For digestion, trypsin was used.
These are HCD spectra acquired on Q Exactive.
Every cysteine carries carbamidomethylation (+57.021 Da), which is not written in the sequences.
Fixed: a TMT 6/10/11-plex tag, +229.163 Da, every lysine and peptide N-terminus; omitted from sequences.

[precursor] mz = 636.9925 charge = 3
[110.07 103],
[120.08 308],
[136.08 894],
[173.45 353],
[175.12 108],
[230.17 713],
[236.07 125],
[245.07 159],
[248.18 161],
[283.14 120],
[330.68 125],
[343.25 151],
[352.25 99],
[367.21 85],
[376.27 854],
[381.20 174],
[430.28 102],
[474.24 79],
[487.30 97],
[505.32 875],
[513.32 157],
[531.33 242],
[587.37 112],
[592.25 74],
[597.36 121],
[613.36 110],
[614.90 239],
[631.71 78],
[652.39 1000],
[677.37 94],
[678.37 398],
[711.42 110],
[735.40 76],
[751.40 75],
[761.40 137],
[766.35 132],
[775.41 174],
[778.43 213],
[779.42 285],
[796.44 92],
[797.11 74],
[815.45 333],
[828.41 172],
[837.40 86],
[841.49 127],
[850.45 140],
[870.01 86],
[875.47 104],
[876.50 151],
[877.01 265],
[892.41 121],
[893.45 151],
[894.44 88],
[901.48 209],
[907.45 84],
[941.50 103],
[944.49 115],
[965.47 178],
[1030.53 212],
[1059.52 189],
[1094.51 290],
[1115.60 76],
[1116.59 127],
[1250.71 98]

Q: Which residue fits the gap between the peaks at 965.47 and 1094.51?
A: The observed gap, 129.04, agrees with the residue mass of glutamate (E), 129.04.

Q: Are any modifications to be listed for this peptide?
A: Affirmative: oxidation on M4.

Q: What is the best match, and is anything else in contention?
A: LSTM(+15.99)TADEYFEK (confidence 0.99)

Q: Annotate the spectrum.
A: 120.08 = immonium F, 136.08 = immonium Y, 230.17 = tag ion, 245.07 = internal-DE, 343.25 = b1, 376.27 = y1, 430.28 = b2, 487.30 = y2-H2O, 505.32 = y2, 513.32 = b3-H2O, 531.33 = b3, 652.39 = y3, 678.37 = b4, 761.40 = b5-H2O, 779.42 = b5, 815.45 = y4, 850.45 = b6, 901.48 = b7-CH4SO, 944.49 = y5, 965.47 = b7, 1059.52 = y6, 1094.51 = b8

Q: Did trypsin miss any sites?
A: No.

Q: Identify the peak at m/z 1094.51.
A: The signal at m/z 1094.51 corresponds to b8, namely the first 8 residues (LSTMTADE), charge 1+.

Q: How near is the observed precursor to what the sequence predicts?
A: Calculated m/z: 636.9937; error: -1.9 ppm.